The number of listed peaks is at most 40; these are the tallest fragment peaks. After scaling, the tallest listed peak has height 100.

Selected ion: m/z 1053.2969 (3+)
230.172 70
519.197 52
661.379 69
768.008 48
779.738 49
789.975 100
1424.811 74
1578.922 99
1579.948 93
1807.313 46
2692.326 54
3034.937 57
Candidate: [TMTpro]-ITQLEQEK[TMTpro]SALIK[TMTpro]QLFEAR
Assignment confidence: weak, 60%
Annotated peaks:
230.172 70 unknown
519.197 52 unknown
661.379 69 unknown
768.008 48 unknown
779.738 49 unknown
789.975 100 b8^2+
1424.811 74 unknown
1578.922 99 b8
1579.948 93 y11
1807.313 46 unknown
2692.326 54 unknown
3034.937 57 unknown

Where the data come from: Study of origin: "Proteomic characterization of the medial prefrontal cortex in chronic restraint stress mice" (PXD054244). The sample was taken from Mus musculus. Sample details: material: medial prefrontal cortex. The peptides come from proteins digested with trypsin. The experiment used Orbitrap Fusion Lumos as its mass spectrometer.